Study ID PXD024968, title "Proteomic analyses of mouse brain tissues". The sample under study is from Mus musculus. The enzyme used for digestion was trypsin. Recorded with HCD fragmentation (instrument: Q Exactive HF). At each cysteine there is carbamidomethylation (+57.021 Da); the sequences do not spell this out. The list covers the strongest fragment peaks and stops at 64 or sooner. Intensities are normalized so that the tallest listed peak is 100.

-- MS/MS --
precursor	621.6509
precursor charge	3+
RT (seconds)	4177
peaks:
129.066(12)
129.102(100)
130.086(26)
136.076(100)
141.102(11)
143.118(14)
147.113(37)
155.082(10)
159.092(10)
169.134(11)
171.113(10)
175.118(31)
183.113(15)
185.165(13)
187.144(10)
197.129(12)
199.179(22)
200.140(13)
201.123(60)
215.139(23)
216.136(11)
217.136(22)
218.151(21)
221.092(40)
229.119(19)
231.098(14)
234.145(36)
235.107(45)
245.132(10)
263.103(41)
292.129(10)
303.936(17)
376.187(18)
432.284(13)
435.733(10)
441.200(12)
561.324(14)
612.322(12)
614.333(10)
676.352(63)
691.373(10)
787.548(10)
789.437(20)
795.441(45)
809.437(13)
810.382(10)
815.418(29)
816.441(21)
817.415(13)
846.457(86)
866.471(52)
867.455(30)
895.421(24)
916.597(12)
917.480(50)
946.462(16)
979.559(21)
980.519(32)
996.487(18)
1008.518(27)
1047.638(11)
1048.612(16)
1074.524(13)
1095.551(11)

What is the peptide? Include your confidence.
VKN[Deamidated]LTEEMAGLDETIAK (confidence 0.90)

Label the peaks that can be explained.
[(147.113, "y1"), (218.151, "y2"), (432.284, "y4"), (561.324, "y5"), (676.352, "y6"), (789.437, "y7"), (846.457, "y8"), (815.418, "b7"), (946.462, "b8"), (1074.524, "b10"), (129.102, "y1-H2O"), (130.086, "y1-NH3"), (200.140, "y2-H2O"), (201.123, "y2-NH3")]

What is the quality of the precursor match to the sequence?
By calculation the m/z is 621.6520, which means an error of -1.8 ppm.

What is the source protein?
Myosin-2 (Myh2, G3UW82), residues 982 to 998; the same sequence is also encoded elsewhere (other genes: 2).

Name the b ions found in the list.
b7, b8 and b10.

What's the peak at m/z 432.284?
The peak at m/z 432.284 is assigned to y4, which represents the last 4 residues (TIAK), charge 1+.